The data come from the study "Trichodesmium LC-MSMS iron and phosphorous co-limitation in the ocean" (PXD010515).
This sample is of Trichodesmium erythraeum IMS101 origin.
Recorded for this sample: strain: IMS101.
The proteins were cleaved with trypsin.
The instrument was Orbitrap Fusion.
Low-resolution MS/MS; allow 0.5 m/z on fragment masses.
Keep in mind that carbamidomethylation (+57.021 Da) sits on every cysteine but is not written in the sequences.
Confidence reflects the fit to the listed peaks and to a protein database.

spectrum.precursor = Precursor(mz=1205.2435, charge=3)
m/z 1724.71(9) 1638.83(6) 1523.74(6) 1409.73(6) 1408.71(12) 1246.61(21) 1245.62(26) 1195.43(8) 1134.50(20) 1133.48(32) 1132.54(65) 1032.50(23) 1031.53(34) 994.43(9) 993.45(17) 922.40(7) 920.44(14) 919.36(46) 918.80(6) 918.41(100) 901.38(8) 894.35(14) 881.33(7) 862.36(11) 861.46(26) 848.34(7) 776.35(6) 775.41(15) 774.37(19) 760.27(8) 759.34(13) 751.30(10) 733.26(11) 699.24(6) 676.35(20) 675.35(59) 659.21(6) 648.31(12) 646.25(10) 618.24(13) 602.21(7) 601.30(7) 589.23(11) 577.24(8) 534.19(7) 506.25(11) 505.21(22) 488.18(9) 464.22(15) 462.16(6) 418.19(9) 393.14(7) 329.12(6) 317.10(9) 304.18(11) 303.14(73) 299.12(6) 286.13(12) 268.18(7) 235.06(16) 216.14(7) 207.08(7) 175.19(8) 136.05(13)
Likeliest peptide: AYLGKDDMVSNGYTNIFSNDYLTLGSVGISDQR (prob. 0.99)
Modified residues: none
Chemical formula: C157H241N41O55S
Calculated monoisotopic mass: 3612.7042 Da
Error: +1.2 ppm
Bonds covered: 18 of 32
Ions assigned:
- y1+, 175.19
- y2+, 303.14
- y3+, 418.19
- y4+, 505.21
- y5+, 618.24
- y6+, 675.35
- y7+, 774.37
- y8+, 861.46
- y9+, 918.41
- y10+, 1031.53
- y11+, 1132.54
- y12+, 1245.62
- y13+, 1408.71
- y14+, 1523.74
- b2+, 235.06
- b6+, 648.31
- b8+, 894.35
- b9+, 993.45
- y2-NH3+, 286.13
- y4-NH3+, 488.18
- y5-NH3+, 601.30
- y9-NH3+, 901.38
- a2+, 207.08
- y16+ or b16-H2O+, 1724.71
- imm. Y, 136.05
- y6+ isotope, 676.35
- y8+ isotope, 862.36
- b9+ isotope, 994.43
- y10+ isotope, 1032.50
- y11+ isotope, 1133.48
- y12+ isotope, 1246.61
- y13+ isotope, 1409.73